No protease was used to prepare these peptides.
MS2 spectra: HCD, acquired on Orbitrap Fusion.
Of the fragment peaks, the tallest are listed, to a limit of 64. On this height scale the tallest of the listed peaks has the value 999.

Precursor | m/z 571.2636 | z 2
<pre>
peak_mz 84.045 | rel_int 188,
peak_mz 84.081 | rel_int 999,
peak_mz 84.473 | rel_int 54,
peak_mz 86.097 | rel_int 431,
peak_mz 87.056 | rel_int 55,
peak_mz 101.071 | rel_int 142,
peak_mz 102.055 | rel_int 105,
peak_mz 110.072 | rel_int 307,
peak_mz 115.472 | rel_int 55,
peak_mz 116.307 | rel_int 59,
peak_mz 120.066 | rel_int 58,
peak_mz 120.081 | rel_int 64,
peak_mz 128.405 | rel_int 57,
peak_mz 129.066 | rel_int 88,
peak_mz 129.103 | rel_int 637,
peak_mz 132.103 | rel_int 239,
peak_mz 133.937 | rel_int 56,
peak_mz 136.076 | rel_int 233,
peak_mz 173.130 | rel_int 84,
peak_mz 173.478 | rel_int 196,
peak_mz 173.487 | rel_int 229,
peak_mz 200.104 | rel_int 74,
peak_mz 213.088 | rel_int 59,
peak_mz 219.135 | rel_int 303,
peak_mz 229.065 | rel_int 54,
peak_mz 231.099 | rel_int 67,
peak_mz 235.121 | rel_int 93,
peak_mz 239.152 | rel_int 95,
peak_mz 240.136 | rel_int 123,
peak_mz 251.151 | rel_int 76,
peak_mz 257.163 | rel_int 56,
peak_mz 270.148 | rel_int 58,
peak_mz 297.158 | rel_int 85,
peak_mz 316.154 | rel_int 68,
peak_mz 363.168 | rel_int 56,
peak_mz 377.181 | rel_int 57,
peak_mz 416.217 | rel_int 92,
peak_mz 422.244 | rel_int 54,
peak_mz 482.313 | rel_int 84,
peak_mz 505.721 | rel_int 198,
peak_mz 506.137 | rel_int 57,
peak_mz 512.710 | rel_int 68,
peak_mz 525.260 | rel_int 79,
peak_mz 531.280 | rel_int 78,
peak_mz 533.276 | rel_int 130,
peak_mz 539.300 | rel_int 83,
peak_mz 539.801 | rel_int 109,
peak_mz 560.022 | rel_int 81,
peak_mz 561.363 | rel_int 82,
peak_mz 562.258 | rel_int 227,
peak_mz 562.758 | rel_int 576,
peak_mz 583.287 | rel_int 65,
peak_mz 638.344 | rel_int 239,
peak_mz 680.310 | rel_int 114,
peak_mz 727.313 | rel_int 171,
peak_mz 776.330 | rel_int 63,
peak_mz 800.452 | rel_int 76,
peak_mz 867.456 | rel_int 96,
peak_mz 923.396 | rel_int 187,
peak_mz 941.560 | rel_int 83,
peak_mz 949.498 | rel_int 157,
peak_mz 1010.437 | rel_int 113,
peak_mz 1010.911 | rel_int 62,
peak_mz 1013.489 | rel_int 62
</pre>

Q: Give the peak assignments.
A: y1+ = 132.10, y2+ = 219.14, b2+ = 257.16, b4+ = 533.28, b5+ = 680.31, b7+ = 923.40, b8+ = 1010.44, b8++ = 505.72, y3-NH3+ = 316.15, b2-H2O+ = 239.15, b2-NH3+ = 240.14, prec-H2O++ = 562.26, prec-NH3++ = 562.76, Imm-E-H2O = 84.05, Imm-K-NH3 = 84.08, Imm-L/I = 86.10, Imm-N = 87.06, Imm-Q = 101.07, Imm-E = 102.06, Imm-F = 120.08

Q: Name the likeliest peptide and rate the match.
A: KQFEM(+15.99)ENSL
Estimated confidence: 0.99
Lower-ranked matches: none

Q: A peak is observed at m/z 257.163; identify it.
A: At m/z 257.163: b2+, corresponding to the first 2 residues (KQ), charge 1+.

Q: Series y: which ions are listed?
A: y1 and y2.

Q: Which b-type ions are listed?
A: b2, b4, b5, b7 and b8.

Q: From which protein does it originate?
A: ATPase family AAA domain-containing protein 5 (ATAD5, Q96QE3), residues 347 to 355.